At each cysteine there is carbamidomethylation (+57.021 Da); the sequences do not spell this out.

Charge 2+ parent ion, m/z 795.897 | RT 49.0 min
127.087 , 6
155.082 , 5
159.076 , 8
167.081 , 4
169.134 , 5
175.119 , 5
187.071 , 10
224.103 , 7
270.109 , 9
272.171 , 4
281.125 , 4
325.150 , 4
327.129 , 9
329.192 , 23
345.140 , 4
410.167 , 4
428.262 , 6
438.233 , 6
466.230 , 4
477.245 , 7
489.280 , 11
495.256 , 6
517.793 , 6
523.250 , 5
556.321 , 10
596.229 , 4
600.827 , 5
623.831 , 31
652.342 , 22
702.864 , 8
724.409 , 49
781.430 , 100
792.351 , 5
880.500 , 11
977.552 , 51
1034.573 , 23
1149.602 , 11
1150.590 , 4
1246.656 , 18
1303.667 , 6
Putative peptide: GETGPS[Formyl]GPVGPAGAVGPR
ID confidence: probable, 90%
PTMs: formylation on S6
Theoretical neutral mass: 1589.7798 Da
Explained intensity: 89%
Backbone bonds with an ion: 14 of 17
Neutral mass: 1589.779 Da
Assigned peaks: y9 781.430; y11 977.552; y8 724.409; y14(2+) 623.831; y12 1034.573; y3 329.192; y15(2+) 652.342; y14 1246.656; y13 1149.602; y11(2+) 489.280; y10 880.500; y6 556.321; b2 187.071; b4-18 327.129; b3-18 270.109; y16(2+) 702.864; a2 159.076; y4 428.262; y15 1303.667; y12(2+) 517.793; internal GP-28 127.087; internal GP 155.082; internal PS[Formyl]GPVG 523.250; b9-18 792.351; y1 175.119; y2 272.171; b4 345.140; b7-18 596.229; internal PS[Formyl]GPV 466.230

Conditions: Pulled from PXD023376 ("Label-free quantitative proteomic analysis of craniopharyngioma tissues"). Sample origin: Homo sapiens. Sample details: material: tumor tissue; clinical group: adamantinomatous craniopharyngioma. Digestion: trypsin. For these measurements the instrument was Q Exactive Plus and fragmentation was done by HCD.